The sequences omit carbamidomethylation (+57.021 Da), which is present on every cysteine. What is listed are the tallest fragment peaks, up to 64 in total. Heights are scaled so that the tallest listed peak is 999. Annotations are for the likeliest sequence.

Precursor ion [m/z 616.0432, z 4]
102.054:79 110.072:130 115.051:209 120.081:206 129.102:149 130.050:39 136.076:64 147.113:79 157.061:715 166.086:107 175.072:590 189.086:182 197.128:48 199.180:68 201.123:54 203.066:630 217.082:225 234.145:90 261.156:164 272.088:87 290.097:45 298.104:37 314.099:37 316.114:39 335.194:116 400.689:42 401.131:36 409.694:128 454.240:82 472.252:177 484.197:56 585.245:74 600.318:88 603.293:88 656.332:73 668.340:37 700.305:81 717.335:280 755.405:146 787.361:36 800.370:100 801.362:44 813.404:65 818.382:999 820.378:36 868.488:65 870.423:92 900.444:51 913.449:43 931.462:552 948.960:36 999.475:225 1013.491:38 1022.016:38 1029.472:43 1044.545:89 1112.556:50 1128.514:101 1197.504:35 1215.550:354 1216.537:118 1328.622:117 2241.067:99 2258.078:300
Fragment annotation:
102.05: E immonium
110.07: H immonium
129.10: y1-H2O
147.11: y1
175.07: a2
189.09: int(TS)
203.07: b2
217.08: int(SE)
234.15: y2
272.09: b3-H2O
290.10: b3
298.10: int(EAD-H2O)
316.11: int(EAD)
335.19: y3
400.69: y7-H2O²⁺
401.13: b4-H2O
409.69: y7²⁺
454.24: y4-H2O
472.25: y4
484.20: int(TNMH)
600.32: y16³⁺
603.29: y5
700.31: y6-NH3
717.34: y6
800.37: y7-H2O
801.36: y7-NH3
818.38: y7
913.45: y8-H2O
931.46: y8
1013.49: y18-NH3²⁺
1022.02: y18²⁺
1044.55: y9
2241.07: y20-H2O
Candidates, best first:
- SDSEEDVRALEADLLTNMHTSK (firm, 99%)
Modifications: none
Mass error: -0.1 ppm
Share of listed intensity explained: 60%
Bonds covered: 13 of 21
Species: Mus musculus

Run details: The sample originates from Mus musculus. The experiment did not involve protease digestion of the sample. Mass spectrometer: Q Exactive.